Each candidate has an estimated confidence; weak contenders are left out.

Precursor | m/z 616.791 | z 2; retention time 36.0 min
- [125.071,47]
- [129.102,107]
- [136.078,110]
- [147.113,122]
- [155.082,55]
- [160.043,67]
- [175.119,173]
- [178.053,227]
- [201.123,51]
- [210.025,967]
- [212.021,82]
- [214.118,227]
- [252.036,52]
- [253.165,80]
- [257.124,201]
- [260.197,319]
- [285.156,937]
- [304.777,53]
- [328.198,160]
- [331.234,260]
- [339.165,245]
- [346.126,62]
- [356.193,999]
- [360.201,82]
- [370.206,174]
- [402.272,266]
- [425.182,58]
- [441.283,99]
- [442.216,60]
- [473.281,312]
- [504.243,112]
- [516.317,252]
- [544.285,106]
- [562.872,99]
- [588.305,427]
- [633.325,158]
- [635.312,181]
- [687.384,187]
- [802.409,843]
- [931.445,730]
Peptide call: EATEDVDLGAGR
Assignment confidence: near certain
Formula: C49H81N15O22
Source protein: Cytochrome P450, CYP711 clan (CHLRE_09g397105v5, A0A2K3DEP9)
Residues: 433-444
Order not shown by the fragments: E1-T3, G9-G11
Ion assignments:
- [125.071,47] <n/a>
- [129.102,107] <n/a>
- [136.078,110] <n/a>
- [147.113,122] <n/a>
- [155.082,55] <n/a>
- [160.043,67] <n/a>
- [175.119,173] <y1>
- [178.053,227] <n/a>
- [201.123,51] <n/a>
- [210.025,967] <n/a>
- [212.021,82] <n/a>
- [214.118,227] <n/a>
- [252.036,52] <n/a>
- [253.165,80] <n/a>
- [257.124,201] <n/a>
- [260.197,319] <n/a>
- [285.156,937] <n/a>
- [304.777,53] <n/a>
- [328.198,160] <n/a>
- [331.234,260] <n/a>
- [339.165,245] <n/a>
- [346.126,62] <int TED>
- [356.193,999] <n/a>
- [360.201,82] <y4>
- [370.206,174] <n/a>
- [402.272,266] <n/a>
- [425.182,58] <n/a>
- [441.283,99] <n/a>
- [442.216,60] <n/a>
- [473.281,312] <y5>
- [504.243,112] <n/a>
- [516.317,252] <n/a>
- [544.285,106] <n/a>
- [562.872,99] <n/a>
- [588.305,427] <y6>
- [633.325,158] <n/a>
- [635.312,181] <n/a>
- [687.384,187] <y7>
- [802.409,843] <y8>
- [931.445,730] <y9>

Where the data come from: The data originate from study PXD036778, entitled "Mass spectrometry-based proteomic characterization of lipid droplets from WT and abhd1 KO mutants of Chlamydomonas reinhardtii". Sample: Chlamydomonas reinhardtii. The sample: material: isolated lipid droplets; treatment: nitrogen starvation; genotype: abhd1-2 knockout. Digested with trypsin. Instrument = Q Exactive HF.